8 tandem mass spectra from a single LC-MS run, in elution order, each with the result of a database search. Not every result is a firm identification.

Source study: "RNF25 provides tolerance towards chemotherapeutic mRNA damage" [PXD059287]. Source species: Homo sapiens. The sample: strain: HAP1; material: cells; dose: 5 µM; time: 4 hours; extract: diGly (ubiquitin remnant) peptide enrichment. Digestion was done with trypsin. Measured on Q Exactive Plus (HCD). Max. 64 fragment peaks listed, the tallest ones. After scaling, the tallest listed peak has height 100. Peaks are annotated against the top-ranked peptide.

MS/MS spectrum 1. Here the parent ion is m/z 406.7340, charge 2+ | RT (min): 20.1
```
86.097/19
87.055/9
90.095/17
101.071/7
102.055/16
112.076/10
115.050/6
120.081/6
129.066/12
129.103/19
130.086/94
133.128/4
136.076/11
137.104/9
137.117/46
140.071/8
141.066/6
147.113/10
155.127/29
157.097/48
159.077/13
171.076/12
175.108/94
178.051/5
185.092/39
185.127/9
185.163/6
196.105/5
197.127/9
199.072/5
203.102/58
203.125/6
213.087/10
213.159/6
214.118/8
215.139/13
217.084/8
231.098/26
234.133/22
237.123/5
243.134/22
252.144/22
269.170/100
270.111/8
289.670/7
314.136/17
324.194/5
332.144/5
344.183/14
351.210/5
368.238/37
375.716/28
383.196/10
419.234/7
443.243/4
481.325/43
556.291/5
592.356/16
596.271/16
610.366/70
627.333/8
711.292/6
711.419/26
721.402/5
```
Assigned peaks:
86.097	immonium L/I
87.055	immonium N
102.055	immonium E
137.117	y1-H2O
155.127	y1
175.108	a2
185.092	b2-H2O
185.163	internal-LV-CO
203.102	b2
213.087	internal-TE-H2O
213.159	internal-LV
214.118	internal-VN
215.139	internal-EL-CO
231.098	internal-TE
243.134	internal-EL
252.144	y2-NH3
269.170	y2
314.136	b3-H2O
332.144	b3
344.183	internal-TEL
351.210	y3-NH3
368.238	y3
481.325	y4
592.356	y5-H2O
610.366	y5
711.419	y6
Sequence: TTELVNK[Label:13C(6)15N(2)], 0.99
PTMs: a heavy SILAC label on K7; Calculated mass: 811.4531 Da; Mass error: +0.4 ppm; Taxon: Homo sapiens; Neutral mass: 811.453 Da; Residues the ladder does not order: none

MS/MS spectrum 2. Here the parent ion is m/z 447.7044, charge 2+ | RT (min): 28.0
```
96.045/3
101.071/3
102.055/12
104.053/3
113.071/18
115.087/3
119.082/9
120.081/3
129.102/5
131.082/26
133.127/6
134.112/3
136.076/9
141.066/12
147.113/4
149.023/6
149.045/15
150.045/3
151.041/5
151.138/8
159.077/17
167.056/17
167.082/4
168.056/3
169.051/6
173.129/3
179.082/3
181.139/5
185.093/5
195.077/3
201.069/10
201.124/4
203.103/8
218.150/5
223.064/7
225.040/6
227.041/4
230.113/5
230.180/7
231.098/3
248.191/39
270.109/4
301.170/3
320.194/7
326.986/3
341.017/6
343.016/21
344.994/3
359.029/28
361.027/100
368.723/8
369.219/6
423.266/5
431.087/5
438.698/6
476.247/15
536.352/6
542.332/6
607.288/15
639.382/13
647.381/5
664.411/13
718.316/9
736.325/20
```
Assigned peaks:
102.055	immonium E
104.053	immonium M
131.082	a2
133.127	y1-H2O
134.112	y1-NH3
141.066	b2-H2O
151.138	y1
159.077	b2
230.180	y2-H2O
248.191	y2
270.109	b3-H2O
438.698	precursor-H2O 2+
476.247	y3
607.288	y4
718.316	y5-H2O
736.325	y5
Sequence: GTEMC[+125.0477]PK[+4.0251], 0.90
Taxon: Homo sapiens; Neutral mass: 893.394 Da

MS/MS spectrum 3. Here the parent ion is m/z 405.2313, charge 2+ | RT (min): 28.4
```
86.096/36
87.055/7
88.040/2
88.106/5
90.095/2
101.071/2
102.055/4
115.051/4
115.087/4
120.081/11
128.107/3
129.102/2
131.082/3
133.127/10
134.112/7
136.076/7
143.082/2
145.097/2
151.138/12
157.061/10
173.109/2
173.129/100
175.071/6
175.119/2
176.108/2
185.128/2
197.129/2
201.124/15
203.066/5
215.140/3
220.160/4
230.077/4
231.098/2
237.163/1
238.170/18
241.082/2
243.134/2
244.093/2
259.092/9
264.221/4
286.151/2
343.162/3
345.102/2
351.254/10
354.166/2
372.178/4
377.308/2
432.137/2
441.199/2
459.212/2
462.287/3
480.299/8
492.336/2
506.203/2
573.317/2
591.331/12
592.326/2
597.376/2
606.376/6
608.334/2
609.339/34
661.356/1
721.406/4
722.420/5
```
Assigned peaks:
86.096	immonium L/I
102.055	immonium E
133.127	y1-H2O
134.112	y1-NH3
151.138	y1
173.129	a2
201.124	b2
215.140	internal-LE-CO
220.160	y2-H2O
231.098	internal-EE-CO
238.170	y2
241.082	internal-EE-H2O
243.134	internal-LE
259.092	internal-EE
351.254	y3
354.166	internal-LEE-H2O
372.178	internal-LEE
441.199	b4-H2O
459.212	b4
462.287	y4-H2O
480.299	y4
591.331	y5-H2O
609.339	y5
722.420	y6
Sequence: SLEELSK[Label:2H(4)], 0.99
PTMs: a SILAC label on K7; Calculated mass: 808.4480 Da; Mass error: +0.1 ppm; Taxon: Homo sapiens; Neutral mass: 808.448 Da; Residues the ladder does not order: none

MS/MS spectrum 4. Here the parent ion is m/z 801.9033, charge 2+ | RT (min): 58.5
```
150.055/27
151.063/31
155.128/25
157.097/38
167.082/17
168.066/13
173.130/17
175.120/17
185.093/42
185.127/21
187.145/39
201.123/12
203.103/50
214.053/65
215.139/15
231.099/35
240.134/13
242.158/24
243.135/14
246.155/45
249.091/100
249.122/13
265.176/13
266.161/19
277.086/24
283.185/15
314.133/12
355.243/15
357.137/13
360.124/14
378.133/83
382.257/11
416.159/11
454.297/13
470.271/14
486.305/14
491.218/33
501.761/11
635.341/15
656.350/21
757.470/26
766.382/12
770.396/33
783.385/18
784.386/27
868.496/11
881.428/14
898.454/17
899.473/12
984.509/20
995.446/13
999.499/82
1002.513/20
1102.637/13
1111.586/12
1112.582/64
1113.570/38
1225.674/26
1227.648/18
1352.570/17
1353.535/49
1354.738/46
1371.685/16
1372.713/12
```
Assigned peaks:
155.128	y1
185.093	b2-CH4SO
242.158	y2
249.091	b2
314.133	b3-CH4SO
355.243	y3
360.124	b3-H2O
378.133	b3
416.159	internal-NWD
470.271	y4
491.218	b4
656.350	y5
770.396	y6
881.428	y7-NH3
898.454	y7
999.499	y8
1112.582	y9
1225.674	y10
Sequence: TM[Oxidation]ELLTQNWDLSK[Label:13C(6)15N(2)], 0.99
PTMs: oxidation on M2 and a heavy SILAC label on K13; Calculated mass: 1601.7851 Da; Mass error: +4.4 ppm; Taxon: Homo sapiens; Neutral mass: 1601.792 Da; Residues the ladder does not order: T1-M2

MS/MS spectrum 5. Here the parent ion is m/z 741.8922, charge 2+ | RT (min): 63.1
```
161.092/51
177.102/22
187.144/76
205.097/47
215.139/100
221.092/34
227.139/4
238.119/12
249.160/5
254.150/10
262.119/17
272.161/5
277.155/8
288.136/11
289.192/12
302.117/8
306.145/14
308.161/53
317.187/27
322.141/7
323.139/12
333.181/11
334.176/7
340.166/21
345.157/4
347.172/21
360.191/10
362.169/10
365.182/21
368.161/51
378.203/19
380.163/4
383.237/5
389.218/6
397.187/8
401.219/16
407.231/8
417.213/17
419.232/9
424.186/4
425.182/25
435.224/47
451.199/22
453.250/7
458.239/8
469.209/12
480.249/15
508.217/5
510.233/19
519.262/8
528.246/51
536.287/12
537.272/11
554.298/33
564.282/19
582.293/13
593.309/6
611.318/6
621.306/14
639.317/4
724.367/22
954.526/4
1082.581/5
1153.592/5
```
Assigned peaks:
254.150	b3-H2O
272.161	b3
383.237	y3
954.526	y8
1082.581	y9
Sequence: GLTEQEVETILDK[Label:13C(6)15N(2)], 0.40
Neutral mass: 1481.770 Da

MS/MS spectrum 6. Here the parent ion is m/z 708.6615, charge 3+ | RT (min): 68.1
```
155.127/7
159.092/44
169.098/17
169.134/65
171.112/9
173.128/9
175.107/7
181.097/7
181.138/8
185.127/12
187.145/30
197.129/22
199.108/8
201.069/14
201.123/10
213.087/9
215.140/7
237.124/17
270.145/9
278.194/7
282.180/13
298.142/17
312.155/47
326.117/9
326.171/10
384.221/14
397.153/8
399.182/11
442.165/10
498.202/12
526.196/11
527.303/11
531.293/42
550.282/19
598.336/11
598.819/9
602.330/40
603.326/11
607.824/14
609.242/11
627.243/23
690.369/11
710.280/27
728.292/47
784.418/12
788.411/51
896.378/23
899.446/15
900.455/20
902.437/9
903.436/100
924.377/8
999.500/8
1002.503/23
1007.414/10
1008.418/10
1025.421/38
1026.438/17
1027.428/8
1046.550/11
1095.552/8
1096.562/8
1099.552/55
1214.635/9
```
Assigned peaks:
159.092	immonium W
169.098	internal-PA
169.134	internal-PV-CO
171.112	a2
181.097	b2-H2O
185.127	y1
197.129	internal-PV
199.108	b2
270.145	internal-TPA
298.142	internal-PAE
312.155	internal-PVD
326.117	internal-PC[+125.0477]
326.171	internal-EPV
384.221	y3
397.153	internal-PC[+125.0477]A
498.202	b4
526.196	internal-PC[+125.0477]AE
531.293	y4
550.282	y9 2+
602.330	y5
609.242	b5-H2O
627.243	b5
710.280	b6-H2O
728.292	b6
788.411	y6
896.378	b8
903.436	y7
1002.503	y8
1007.414	b9-H2O
1008.418	b9-H2O M+1
1025.421	b9
1099.552	y9
Sequence: TPC[+125.0477]AETPAEPVDWAFAQR[+10.0083], 0.90
Taxon: Homo sapiens; Neutral mass: 2122.963 Da

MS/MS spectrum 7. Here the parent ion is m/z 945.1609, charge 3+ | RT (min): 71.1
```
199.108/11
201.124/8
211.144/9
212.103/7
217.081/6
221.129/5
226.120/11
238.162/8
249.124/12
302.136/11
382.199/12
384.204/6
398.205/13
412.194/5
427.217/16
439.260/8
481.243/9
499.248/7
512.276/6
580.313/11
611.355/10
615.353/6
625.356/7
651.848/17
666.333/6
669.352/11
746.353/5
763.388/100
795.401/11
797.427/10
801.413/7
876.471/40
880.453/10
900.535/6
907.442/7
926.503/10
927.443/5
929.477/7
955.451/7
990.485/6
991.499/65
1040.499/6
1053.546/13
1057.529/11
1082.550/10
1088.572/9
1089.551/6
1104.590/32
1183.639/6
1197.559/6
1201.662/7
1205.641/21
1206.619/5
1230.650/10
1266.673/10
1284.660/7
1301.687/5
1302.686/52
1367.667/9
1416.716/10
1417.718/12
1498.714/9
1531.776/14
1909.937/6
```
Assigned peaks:
199.108	internal-PT
201.124	internal-SI
211.144	internal-PL
212.103	internal-NP
217.081	internal-ES
238.162	y2
302.136	b3
382.199	y6 2+
427.217	internal-PTLD
439.260	internal-PLLD
512.276	b5
625.356	b6
651.848	y11 2+
666.333	y5
746.353	y6-NH3
763.388	y6
876.471	y7
991.499	y8
1088.572	b10
1104.590	y9
1183.639	b11-H2O
1201.662	b11
1205.641	y10
1266.673	y22 2+
1284.660	y11-H2O
1302.686	y11
1416.716	y12
1417.718	b13
1531.776	b14
Sequence: TAEPLLDK[+4.0251]ESISENPTLDLPC[+125.0477]SIGR[+6.0201], 0.90
Taxon: Homo sapiens; Neutral mass: 2832.461 Da

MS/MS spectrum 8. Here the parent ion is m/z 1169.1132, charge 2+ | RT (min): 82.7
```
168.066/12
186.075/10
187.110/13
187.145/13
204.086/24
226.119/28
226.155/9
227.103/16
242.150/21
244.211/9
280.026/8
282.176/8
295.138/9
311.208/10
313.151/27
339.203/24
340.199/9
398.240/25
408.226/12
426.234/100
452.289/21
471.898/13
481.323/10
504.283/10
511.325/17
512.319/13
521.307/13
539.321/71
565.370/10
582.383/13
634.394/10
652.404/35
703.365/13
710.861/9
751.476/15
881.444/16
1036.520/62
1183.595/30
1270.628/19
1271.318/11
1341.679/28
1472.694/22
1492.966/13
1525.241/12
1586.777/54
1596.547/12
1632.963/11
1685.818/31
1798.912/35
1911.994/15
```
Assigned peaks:
226.119	internal-PQ
227.103	internal-PE
242.150	internal-QL
295.138	b3-H2O
313.151	b3
339.203	internal-PQL
398.240	a4
408.226	b4-H2O
426.234	b4
452.289	internal-PQLI
481.323	y5
511.325	a5
521.307	b5-H2O
539.321	b5
565.370	internal-PQLIL
634.394	b6-H2O
652.404	b6
751.476	b7
1036.520	y9
1183.595	y10
1270.628	y11
1341.679	y12
1472.694	y13
1685.818	y15
1798.912	y16
1911.994	y17
Sequence: SPQLILVNMASFPEC[+125.0477]TAAAIK[+8.0142], 0.90
Taxon: Homo sapiens; Neutral mass: 2336.212 Da